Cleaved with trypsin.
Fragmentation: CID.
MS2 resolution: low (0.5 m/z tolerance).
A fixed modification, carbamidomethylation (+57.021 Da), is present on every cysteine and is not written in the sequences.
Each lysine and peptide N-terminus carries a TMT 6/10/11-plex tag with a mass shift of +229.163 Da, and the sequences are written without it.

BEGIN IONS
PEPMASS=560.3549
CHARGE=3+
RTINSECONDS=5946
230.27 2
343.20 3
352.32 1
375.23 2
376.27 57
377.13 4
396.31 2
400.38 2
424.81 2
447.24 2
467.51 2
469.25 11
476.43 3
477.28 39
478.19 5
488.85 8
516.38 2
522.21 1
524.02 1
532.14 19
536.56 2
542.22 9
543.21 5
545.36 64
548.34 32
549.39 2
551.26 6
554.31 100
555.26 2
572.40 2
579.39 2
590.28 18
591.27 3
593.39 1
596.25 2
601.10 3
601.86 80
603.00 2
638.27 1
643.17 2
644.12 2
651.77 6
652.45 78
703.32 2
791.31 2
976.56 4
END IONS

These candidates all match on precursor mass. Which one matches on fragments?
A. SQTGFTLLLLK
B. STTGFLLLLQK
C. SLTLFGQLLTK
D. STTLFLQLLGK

Final answer: C, SLTLFGQLLTK. Matches (b and y ions) = 2 for A, 1 for B, 8 for C and 2 for D.

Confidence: 99%
Interpreted peaks:
y1: 376.27
y2: 477.28
y3: 590.28
y4: 703.32
b5²⁺: 396.31
b7: 976.56
b7²⁺: 488.85
b8²⁺: 545.36
b9²⁺: 601.86
b10²⁺: 652.45
y3-H2O: 572.40
prec-H2O³⁺: 554.31
y1 iso1: 377.13
y2 iso1: 478.19
y3 iso1: 591.27